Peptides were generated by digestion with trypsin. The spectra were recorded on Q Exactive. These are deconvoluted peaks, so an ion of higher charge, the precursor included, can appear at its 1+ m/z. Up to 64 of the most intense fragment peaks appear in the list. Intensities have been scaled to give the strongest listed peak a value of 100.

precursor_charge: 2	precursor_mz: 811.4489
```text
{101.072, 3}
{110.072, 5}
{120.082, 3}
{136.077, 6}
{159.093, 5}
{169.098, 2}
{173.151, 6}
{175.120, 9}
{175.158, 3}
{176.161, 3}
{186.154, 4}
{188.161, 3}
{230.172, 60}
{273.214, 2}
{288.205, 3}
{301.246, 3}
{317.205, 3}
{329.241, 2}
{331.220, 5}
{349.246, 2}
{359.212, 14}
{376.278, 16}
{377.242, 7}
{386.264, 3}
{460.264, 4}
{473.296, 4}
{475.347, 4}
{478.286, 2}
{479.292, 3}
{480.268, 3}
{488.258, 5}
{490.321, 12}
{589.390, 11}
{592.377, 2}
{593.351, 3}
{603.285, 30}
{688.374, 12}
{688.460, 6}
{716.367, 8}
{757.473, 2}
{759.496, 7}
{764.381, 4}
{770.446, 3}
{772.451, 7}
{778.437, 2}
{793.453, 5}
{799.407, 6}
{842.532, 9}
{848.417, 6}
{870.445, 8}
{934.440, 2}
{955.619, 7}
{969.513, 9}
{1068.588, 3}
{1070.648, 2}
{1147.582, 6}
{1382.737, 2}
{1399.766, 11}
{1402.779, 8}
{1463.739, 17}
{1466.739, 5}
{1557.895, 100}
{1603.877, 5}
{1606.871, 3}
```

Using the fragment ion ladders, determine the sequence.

The precursor m/z of 811.4489 at charge 2+ translates to a neutral mass of 1620.883 Da.

Reading from the C-terminal end, the y series starts at water plus a proton (19.018):
y1 376.278: +357.260 = K(+229.16)
y2 490.321: +114.043 = N
y3 589.390: +99.069 = V
y4 688.460: +99.070 = V
y5 759.496: +71.036 = A
MH+ minus the last y ion: 862.39 = a stretch that the mass alone does not identify

b ions, from the N-terminus, starting at a proton (1.007):
b1 359.212: +358.205 = E with the terminal +229.16
b2 488.258: +129.046 = E
b3 603.285: +115.027 = D
b4 716.367: +113.082 = L/I
b6 934.440: +218.073 = perhaps A + M(+15.99), or M + S (order unknown)

Across the two ladders, b 716.367 to the complement of y 759.496: 147.03 = M(+15.99)

The matched peptide reads (tmt)-EEDIM(ox)AVVNK(tmt) and has a calculated mass of 1620.880 Da. The steps do not tell L from I, so the letters chosen there are not shown by the ladders.

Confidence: 99%
Assigned peaks:
y1: 376.278
y2: 490.321
y3: 589.390
y4: 688.460
y5: 759.496
b1: 359.212
b2: 488.258
b3: 603.285
b4: 716.367
b6: 934.440
y2-NH3: 473.296
y6-CH4SO: 842.532
y7-CH4SO: 955.619
y8-CH4SO: 1070.648
b5-CH4SO: 799.407
b6-CH4SO: 870.445
b7-CH4SO: 969.513
b8-CH4SO: 1068.588
a1: 331.220
a2: 460.264
a4: 688.374
tag ion: 230.172